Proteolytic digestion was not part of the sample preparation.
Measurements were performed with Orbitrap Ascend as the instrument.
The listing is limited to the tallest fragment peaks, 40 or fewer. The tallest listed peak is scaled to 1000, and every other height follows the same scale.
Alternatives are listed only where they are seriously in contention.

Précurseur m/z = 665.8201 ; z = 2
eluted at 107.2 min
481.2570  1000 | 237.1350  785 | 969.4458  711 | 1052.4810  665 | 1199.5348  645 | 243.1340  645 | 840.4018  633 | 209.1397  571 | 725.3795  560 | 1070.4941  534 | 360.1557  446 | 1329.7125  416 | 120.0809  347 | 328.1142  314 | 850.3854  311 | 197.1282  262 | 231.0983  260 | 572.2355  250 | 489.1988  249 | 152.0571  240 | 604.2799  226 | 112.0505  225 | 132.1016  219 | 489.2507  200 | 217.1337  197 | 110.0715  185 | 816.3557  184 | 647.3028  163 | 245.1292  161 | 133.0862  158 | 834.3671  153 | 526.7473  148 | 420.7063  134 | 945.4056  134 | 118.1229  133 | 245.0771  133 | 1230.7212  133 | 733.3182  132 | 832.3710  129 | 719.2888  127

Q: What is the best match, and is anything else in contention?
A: HVPFPFDETEL, 0.99

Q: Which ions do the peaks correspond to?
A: 110.0715 [Imm-H], 120.0809 [Imm-F], 132.1016 [y1], 197.1282 [int(VP)], 209.1397 [a2], 217.1337 [int(PF-CO)], 231.0983 [int(ET)], 237.1350 [b2], 243.1340 [y2-H2O], 245.0771 [int(DE)], 245.1292 [int(PF)], 360.1557 [int(PFD)], 420.7063 [b7^2], 481.2570 [b4], 489.1988 [int(PFDE)], 489.2507 [int(PFPF)], 526.7473 [b9-H2O^2], 604.2799 [int(PFPFD)], 719.2888 [int(PFDETE)], 725.3795 [b6], 733.3182 [int(PFPFDE)], 832.3710 [y7-H2O], 840.4018 [b7], 850.3854 [y7], 969.4458 [b8], 1052.4810 [b9-H2O], 1070.4941 [b9], 1199.5348 [b10]